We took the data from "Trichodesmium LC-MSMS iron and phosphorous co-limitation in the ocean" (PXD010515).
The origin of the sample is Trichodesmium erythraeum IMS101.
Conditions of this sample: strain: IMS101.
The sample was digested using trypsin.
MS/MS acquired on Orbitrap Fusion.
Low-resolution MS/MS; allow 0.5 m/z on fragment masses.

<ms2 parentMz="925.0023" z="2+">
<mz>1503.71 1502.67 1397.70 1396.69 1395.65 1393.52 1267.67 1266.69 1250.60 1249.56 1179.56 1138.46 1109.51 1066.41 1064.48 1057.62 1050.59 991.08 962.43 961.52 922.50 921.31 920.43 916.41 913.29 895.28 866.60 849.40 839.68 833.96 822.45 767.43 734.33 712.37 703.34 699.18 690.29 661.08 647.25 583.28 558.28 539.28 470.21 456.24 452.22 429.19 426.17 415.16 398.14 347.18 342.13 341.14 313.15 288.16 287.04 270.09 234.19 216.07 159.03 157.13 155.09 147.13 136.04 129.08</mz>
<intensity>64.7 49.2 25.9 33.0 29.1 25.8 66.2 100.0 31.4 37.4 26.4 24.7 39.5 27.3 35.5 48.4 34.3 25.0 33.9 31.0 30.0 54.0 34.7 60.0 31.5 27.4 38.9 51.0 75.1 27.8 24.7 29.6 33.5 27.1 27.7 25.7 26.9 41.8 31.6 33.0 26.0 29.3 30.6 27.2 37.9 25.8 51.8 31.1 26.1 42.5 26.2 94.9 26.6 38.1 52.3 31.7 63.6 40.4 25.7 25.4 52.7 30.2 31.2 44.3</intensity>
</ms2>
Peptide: GPWLEPLRGPNGLDLSK 0.90
Modified residues: none | Chemical formula: C84H133N23O24 | Calculated monoisotopic mass: 1847.9894 Da | Bonds covered: 7 of 16 | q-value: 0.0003 | Protein's organism: Trichodesmium erythraeum | Measured neutral mass: 1847.990 Da | Order not fixed by the main ion series: G1-P2, P6-D14
Ions assigned:
mz,ion
147.13,y1
234.19,y2
347.18,y3
1266.69,y12
1395.65,y13
155.09,b2
341.14,b3
583.28,b5
1502.67,b14
129.08,y1-18
558.28,y5-17
313.15,a3
159.03,immonium W
1267.67,y12+i